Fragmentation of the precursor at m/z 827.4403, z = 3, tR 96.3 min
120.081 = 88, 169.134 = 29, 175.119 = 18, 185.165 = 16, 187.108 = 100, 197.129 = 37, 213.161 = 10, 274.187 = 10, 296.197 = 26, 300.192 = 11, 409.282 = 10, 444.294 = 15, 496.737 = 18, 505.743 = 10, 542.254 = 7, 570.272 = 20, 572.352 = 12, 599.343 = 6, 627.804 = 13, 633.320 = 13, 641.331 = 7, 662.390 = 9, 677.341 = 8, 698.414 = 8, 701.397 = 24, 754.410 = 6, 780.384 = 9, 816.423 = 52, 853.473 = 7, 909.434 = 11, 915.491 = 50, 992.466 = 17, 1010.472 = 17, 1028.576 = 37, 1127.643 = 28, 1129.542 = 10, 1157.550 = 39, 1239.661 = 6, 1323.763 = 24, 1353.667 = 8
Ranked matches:
#1 RMPTFFETFPVVLVDEQGIVR | near certain
Mods: none | Mass error: +2.3 ppm | Bonds covered: 15 of 20 | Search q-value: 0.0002 | Protein: Photosystem II CP47 reaction center protein (psbB, P06412) | Protein's organism: Marchantia polymorpha | Neutral mass: 2479.299 Da | Order not fixed by the main ion series: R1-F5, G18-I19
Assigned peaks:
m/z 120.081: imm(F)
m/z 169.134: int. PV-28
m/z 175.119: y1
m/z 185.165: int. VL-28
m/z 197.129: int. PV
m/z 213.161: int. VL
m/z 274.187: y2
m/z 296.197: int. PVV
m/z 409.282: int. PVVL
m/z 444.294: y4
m/z 496.737: b8-18^2
m/z 505.743: b8^2
m/z 570.272: b9-18^2
m/z 572.352: y5
m/z 627.804: b10^2
m/z 633.320: b5
m/z 662.390: y12^2
m/z 677.341: b11^2
m/z 701.397: y6
m/z 780.384: b6
m/z 816.423: y7
m/z 909.434: b7
m/z 915.491: y8
m/z 992.466: b8-18
m/z 1010.472: b8
m/z 1028.576: y9
m/z 1127.643: y10
m/z 1157.550: b9
m/z 1323.763: y12
m/z 1353.667: b11

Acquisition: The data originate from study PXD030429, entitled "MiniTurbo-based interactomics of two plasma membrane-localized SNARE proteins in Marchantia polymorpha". organism=Marchantia polymorpha. Protein digestion was performed with trypsin. Spectra were acquired by HCD fragmentation; the instrument was Q Exactive.